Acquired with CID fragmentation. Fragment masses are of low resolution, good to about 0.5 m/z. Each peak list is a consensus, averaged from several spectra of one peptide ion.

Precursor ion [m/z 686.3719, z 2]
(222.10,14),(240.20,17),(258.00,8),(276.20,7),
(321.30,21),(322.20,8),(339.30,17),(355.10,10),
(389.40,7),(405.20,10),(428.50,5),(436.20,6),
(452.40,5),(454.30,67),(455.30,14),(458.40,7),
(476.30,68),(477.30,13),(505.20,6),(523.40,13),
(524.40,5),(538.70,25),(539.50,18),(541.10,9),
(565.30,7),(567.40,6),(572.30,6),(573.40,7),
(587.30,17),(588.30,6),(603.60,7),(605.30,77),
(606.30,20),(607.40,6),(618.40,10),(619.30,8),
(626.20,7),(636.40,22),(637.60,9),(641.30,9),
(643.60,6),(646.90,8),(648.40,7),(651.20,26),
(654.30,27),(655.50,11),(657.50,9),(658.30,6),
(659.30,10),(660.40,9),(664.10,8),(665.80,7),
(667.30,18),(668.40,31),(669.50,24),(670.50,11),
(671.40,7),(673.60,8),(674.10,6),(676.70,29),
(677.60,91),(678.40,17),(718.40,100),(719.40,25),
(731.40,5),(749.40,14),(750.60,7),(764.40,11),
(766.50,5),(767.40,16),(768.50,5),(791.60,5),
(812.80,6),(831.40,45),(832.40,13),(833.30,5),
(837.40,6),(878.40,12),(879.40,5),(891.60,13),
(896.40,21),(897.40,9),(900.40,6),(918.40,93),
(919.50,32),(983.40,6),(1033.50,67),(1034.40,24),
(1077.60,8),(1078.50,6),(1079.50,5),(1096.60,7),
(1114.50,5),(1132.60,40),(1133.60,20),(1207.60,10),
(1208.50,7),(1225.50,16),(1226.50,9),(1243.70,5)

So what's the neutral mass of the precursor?
1370.729 Da, found by subtracting 1.00728 from the m/z and multiplying the difference by 2.

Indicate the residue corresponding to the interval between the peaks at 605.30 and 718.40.
Observed difference: 113.10. Matching residue: leucine or isoleucine (L/I). Residue mass: 113.08.

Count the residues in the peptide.
12 residues.

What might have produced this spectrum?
{"Q[-17.0265]KVDSLLESLEK": "99%"}

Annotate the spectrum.
718.40 -> y6 | 918.40 -> y8 | 677.60 -> prec-H2O²⁺ | 605.30 -> y5 | 476.30 -> y4 | 1033.50 -> y9 | 454.30 -> b4 | 831.40 -> y7 | 1132.60 -> y10 | 919.50 -> y8+i | 654.30 -> b6 | 719.40 -> y6+i | 1034.40 -> y9+i | 636.40 -> b6-H2O | 896.40 -> b8 | 1133.60 -> y10+i | 606.30 -> y5+i | 339.30 -> b3 | 587.30 -> y5-H2O | 240.20 -> b2 | 767.40 -> b7 | 1225.50 -> b11 | 749.40 -> b7-H2O | 222.10 -> b2-H2O | 455.30 -> b4+i | 832.40 -> y7+i | 477.30 -> y4+i | 878.40 -> b8-H2O | 1207.60 -> b11-H2O | 1226.50 -> b11+i | 637.60 -> b6-H2O+i | 897.40 -> b8+i | 541.10 -> b5 | 750.60 -> b7-H2O+i | 276.20 -> y2 | 1096.60 -> b10 | 436.20 -> b4-H2O | 983.40 -> b9 | 900.40 -> y8-H2O | 1114.50 -> y10-H2O | 768.50 -> b7+i | 1243.70 -> y11-NH3

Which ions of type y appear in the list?
y2, y4, y5, y6, y7, y8, y9 and y10.

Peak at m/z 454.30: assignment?
The ion at m/z 454.30 is b4, corresponding to the first 4 residues (QKVD), charge 1+.

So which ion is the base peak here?
For m/z 718.40, the assignment is y6: the last 6 residues (LESLEK), charge 1+.

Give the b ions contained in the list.
b2, b3, b4, b5, b6, b7, b8, b9, b10 and b11.